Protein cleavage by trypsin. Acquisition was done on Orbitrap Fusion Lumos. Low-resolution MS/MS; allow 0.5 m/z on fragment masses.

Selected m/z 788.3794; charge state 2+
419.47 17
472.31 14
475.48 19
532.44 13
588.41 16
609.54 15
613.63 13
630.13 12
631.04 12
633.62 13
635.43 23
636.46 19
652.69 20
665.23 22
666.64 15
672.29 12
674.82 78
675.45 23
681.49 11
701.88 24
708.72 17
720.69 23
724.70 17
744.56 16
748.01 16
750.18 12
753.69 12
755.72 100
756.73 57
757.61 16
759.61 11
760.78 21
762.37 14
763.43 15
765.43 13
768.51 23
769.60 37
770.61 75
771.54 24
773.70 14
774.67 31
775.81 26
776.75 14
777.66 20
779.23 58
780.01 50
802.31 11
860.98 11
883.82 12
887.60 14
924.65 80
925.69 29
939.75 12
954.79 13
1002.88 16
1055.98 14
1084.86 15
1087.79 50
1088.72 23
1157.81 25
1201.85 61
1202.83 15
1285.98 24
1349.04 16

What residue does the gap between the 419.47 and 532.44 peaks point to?
Spacing 112.97 -> leucine or isoleucine (L/I), residue mass 113.08.

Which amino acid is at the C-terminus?
The residue is lysine (K).

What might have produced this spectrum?
GAVFNYGM(ox)STIQSGK
Confidence: 99%

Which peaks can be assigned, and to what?
419.47 y4, 532.44 y5, 633.62 y6, 652.69 b6, 720.69 y7, 724.70 y13^2, 779.23 precursor-18^2, 924.65 y9, 925.69 y9 M+1, 1087.79 y10, 1088.72 y10 M+1, 1157.81 b11, 1201.85 y11, 1202.83 y11 M+1, 1285.98 b12